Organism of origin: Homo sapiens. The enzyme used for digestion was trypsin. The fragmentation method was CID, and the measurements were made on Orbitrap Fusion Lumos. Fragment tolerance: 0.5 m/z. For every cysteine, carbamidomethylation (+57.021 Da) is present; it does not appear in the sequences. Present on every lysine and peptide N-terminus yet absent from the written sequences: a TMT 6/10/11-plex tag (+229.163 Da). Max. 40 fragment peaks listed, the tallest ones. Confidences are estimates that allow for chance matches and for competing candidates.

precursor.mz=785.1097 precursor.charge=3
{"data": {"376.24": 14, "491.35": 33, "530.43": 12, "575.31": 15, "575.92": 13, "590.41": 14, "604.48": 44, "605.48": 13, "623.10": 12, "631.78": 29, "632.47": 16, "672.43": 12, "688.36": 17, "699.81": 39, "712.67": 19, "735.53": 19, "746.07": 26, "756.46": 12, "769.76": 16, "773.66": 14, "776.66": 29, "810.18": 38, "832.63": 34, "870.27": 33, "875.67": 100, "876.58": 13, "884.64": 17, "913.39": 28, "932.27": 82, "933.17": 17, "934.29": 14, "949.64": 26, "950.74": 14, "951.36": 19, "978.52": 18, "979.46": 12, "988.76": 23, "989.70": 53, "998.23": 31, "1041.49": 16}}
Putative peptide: HLQIEIEGLIDQMIDK
Conf.: 99%
Mods: only the fixed ones; Precursor mass error: -2.4 ppm; Intensity explained: 56%; Cleavages seen: 7 of 15; Source protein: Protein diaphanous homolog 1 (DIAPH1, O60610); Organism: Homo sapiens; Precursor neutral mass: 2352.307 Da; Residues the ladder does not order: H1-G8
Fragment assignments:
m/z 376.24: y1
m/z 491.35: y2
m/z 575.31: b8^2+
m/z 590.41: b3-18
m/z 604.48: y3
m/z 605.48: y3 M+1
m/z 631.78: y9^2+ or b9^2+
m/z 688.36: b10^2+
m/z 735.53: y4
m/z 746.07: b11^2+
m/z 810.18: b12^2+
m/z 832.63: b5-18
m/z 875.67: b13^2+
m/z 932.27: b14^2+
m/z 978.52: y6
m/z 979.46: y6 M+1
m/z 989.70: b15^2+